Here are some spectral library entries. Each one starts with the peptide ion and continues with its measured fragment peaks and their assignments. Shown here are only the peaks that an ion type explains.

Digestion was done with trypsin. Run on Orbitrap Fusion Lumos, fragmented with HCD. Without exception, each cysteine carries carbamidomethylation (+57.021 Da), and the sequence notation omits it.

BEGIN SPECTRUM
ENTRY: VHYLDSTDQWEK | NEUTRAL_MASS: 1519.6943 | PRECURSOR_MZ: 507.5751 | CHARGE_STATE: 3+
m/z;intensity;assignment
129.102;381;y1-H2O
130.086;337;y1-NH3
136.076;701;imm Y
147.114;683;y1
159.092;235;imm W
237.136;761;b2
400.198;574;b3
462.235;457;y3
513.283;242;b4
572.288;251;y4-H2O
573.269;282;y4-NH3
590.297;228;y4
628.315;405;b5
697.334;283;b6-H2O
705.326;999;y5
806.372;282;y6
END SPECTRUM
Match confidence: 0.99

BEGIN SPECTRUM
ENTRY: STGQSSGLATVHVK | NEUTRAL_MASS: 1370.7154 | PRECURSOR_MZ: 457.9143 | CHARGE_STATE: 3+
m/z;intensity;assignment
110.071;138;imm H
129.102;167;y1-H2O
130.086;112;y1-NH3
147.112;250;y1
161.093;449;a2
171.077;142;b2-H2O
186.087;324;int GQ
189.088;409;b2
237.135;162;int VH
246.182;113;y2
327.699;113;y6²⁺
338.183;104;int TVH
383.239;363;y3
482.312;266;y4
499.787;120;y10²⁺
583.357;592;y5
592.328;191;y12²⁺
654.397;999;y6
767.477;184;y7
824.494;347;y8
911.537;281;y9
998.567;595;y10
END SPECTRUM
Match confidence: 0.99

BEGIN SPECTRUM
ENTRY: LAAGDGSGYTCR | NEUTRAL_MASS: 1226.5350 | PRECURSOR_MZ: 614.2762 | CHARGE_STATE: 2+
m/z;intensity;assignment
157.134;475;a2
175.119;171;y1
185.130;506;b2
244.094;167;int AGD
656.285;436;y5
743.321;145;y6
800.335;712;y7
915.366;252;y8
972.390;900;y9
1043.424;999;y10
1114.463;232;y11
END SPECTRUM
Match confidence: 0.99

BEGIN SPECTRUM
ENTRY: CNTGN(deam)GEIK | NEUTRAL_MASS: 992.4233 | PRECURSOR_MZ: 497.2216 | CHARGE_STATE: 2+
m/z;intensity;assignment
130.087;229;y1-NH3
133.043;546;a1
147.113;599;y1
258.054;438;b2-NH3
260.197;400;y2
275.080;506;b2
446.261;394;y4
488.222;491;precursor-H2O²⁺
488.706;822;precursor-NH3²⁺
561.291;324;y5
618.307;636;y6
717.225;275;b7-NH3
719.364;999;y7
833.411;349;y8
END SPECTRUM
Match confidence: 0.99

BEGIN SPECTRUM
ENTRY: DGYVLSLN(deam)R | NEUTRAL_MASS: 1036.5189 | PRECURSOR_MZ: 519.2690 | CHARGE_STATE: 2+
m/z;intensity;assignment
136.076;788;imm Y
175.119;74;y1
235.143;81;int YV-CO
263.138;42;int YV
290.147;109;y2
308.125;61;a3
336.120;570;b3
403.230;81;y3
435.187;99;b4
490.264;456;y4
603.348;999;y5
702.417;643;y6
865.482;50;y7
END SPECTRUM
Match confidence: 0.99